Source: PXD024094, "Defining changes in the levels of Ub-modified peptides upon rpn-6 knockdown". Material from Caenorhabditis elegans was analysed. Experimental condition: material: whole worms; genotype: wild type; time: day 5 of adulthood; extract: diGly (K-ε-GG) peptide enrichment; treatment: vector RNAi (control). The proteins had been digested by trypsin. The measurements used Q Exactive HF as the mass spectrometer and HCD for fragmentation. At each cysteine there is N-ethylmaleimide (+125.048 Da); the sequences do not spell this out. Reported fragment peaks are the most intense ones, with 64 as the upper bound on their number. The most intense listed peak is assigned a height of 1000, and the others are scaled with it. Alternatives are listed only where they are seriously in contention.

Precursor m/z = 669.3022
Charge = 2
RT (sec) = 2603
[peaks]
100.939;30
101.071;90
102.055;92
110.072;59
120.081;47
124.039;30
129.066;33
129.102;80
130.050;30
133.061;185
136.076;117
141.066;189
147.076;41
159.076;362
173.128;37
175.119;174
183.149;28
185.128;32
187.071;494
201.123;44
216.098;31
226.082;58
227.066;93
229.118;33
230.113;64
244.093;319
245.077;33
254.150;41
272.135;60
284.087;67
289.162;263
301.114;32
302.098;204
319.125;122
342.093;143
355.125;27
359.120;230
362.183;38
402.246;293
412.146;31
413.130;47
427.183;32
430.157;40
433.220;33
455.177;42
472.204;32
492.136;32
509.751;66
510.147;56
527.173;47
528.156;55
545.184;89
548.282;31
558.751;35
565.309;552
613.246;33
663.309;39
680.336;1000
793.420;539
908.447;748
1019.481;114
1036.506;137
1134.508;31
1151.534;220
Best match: GEDQDIDYLNR, 99%
Formula: C55H84N16O23 | Theoretical neutral mass: 1336.5895 Da | Precursor error: +0.2 ppm | Share of listed intensity explained: 81% | Cleavages seen: 9 of 10 | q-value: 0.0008 | Source protein: Lamin-1 (lmn-1, Q21443) | Protein's organism: Caenorhabditis elegans | Neutral mass: 1336.590 Da | Termini: one end was not made by the enzyme
Peak labels: 680.336 y5, 908.447 y7, 565.309 y4, 793.420 y6, 187.071 b2, 159.076 a2, 244.093 int. DQ, 402.246 y3, 289.162 y2, 359.120 int. DQD, 1151.534 y9, 302.098 b3, 175.119 y1, 1036.506 y8, 136.076 immonium Y, 1019.481 y8-NH3, 227.066 int. ED-H2O, 102.055 immonium E, 101.071 immonium Q, 545.184 b5, 284.087 b3-H2O, 509.751 y8-H2O(2+), 272.135 y2-NH3, 528.156 b5-NH3, 527.173 b5-H2O, 413.130 b4-NH3, 201.123 int. DI-CO, 430.157 b4, 663.309 y5-NH3, 229.118 int. DI, 245.077 int. ED, 472.204 int. DQDI, 548.282 y4-NH3, 1134.508 y9-NH3, 412.146 b4-H2O, 216.098 int. DQ-CO